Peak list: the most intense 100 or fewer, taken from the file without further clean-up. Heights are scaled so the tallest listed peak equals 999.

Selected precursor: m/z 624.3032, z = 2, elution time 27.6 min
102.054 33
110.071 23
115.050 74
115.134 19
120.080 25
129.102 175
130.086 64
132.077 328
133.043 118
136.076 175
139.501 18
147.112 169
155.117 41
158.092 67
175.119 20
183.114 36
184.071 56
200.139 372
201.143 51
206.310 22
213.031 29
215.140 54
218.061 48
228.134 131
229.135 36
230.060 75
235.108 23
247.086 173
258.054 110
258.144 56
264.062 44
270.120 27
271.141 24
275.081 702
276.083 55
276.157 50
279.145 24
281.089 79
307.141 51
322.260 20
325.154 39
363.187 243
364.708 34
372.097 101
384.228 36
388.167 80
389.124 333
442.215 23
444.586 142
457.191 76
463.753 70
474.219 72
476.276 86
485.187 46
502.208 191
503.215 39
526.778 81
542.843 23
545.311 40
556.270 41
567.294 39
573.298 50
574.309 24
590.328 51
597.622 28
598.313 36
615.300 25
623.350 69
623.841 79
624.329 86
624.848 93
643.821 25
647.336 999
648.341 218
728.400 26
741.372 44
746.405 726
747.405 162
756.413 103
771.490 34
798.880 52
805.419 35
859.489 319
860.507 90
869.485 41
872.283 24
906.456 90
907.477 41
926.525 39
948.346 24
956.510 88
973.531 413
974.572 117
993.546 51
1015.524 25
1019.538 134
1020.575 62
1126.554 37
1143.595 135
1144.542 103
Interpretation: NC[Carbamidomethyl]NLVGNLSEK (0.99)
Modified residues: carbamidomethylation on C2
Formula: C50H86N16O19S
Calculated monoisotopic mass: 1246.5976 Da
Precursor mass error: -4.6 ppm
Explained intensity: 62%
Bonds covered: 8 of 10
Organism: Homo sapiens
Residues the ladder does not order: N1-C2, G6-N7
Identified fragments:
ion	m/z
y6	647.336
y7	746.405
b2	275.081
y9	973.531
int NL-CO	200.139
b3	389.124
y8	859.489
y3	363.187
y6 isotope	648.341
b4	502.208
y1-H2O	129.102
a2	247.086
y1	147.112
y7 isotope	747.405
int NL	228.134
C(cam) immonium	133.043
b2-NH3	258.054
b3-NH3	372.097
y9-NH3	956.510
y4	476.276
int C[Carbamidomethyl]NL	388.167
y1-NH3	130.086
y2-H2O	258.144
b2 isotope	276.083
int NL-CO isotope	201.143
y2	276.157
b4-NH3	485.187
b4 isotope	503.215
int NL isotope	229.135
int NLVG	384.228
E immonium	102.054
y7-H2O	728.400
precursor-H2O 2+	615.300
int VGN	271.141

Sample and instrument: The sample originates from Homo sapiens. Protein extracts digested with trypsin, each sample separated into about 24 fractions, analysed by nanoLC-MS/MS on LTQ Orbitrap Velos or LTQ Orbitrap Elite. Digestion: trypsin. Frag. method: HCD.